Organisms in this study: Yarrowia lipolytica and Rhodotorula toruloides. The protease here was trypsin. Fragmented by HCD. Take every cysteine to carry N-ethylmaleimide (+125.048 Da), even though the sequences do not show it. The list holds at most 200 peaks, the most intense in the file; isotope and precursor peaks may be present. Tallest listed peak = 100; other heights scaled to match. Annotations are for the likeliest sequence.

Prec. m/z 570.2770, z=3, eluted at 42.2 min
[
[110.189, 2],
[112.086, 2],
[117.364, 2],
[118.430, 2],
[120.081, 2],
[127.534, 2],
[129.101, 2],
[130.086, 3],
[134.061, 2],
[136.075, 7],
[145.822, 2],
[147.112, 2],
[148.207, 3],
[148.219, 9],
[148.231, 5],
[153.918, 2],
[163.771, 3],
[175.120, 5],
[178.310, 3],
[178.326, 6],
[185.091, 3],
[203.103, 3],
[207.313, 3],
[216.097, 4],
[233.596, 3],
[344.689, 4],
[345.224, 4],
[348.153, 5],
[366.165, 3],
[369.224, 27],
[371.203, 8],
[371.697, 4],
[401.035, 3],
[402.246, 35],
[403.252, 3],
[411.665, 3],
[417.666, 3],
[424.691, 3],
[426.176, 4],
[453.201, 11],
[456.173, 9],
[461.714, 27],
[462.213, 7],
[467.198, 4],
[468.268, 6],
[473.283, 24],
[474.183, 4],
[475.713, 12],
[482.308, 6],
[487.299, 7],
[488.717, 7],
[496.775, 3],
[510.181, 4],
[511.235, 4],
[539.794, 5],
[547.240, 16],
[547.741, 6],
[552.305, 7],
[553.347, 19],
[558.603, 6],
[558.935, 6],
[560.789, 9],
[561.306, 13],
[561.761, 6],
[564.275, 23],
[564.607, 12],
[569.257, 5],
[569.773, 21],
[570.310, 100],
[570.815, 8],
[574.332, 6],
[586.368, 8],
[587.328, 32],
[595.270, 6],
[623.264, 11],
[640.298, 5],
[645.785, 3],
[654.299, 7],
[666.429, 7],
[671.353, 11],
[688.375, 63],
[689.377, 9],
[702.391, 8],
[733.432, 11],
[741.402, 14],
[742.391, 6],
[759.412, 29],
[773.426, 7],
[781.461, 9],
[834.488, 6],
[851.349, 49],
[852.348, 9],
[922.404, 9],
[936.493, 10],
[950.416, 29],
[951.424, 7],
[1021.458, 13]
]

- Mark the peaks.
  112.086 = imm(R-NH3); 175.120 = y1; 216.097 = int TN; 344.689 = y7 2+; 345.224 = y3; 371.203 = y8-H2O 2+; 371.697 = y8-NH3 2+; 402.246 = y4; 403.252 = y4 iso1; 417.666 = b8-NH3 2+; 426.176 = b8 2+; 467.198 = b9-NH3 2+; 473.283 = y5; 475.713 = b9 2+; 510.181 = b4; 511.235 = b10 2+; 561.761 = b11 2+; 564.275 = parent-H2O 3+; 564.607 = parent-H2O 3+ iso1; 587.328 = y6; 595.270 = a5; 623.264 = b5; 645.785 = b13-NH3 2+; 654.299 = b13 2+; 671.353 = y7-NH3; 688.375 = y7; 689.377 = y7 iso1; 741.402 = y8-H2O; 742.391 = y8-NH3; 759.412 = y8; 851.349 = b8; 852.348 = b8 iso1; 950.416 = b9; 951.424 = b9 iso1; 1021.458 = b10

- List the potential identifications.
  1. GSCHIGGNVATNAGGLR, 0.99
Apparently also in the isolation window: ETQDIALPPR (2+, m/z 570.31): 369.224 = y3; 474.183 = b4; 482.308 = y4; 553.347 = y5; 666.429 = y6; 781.461 = y7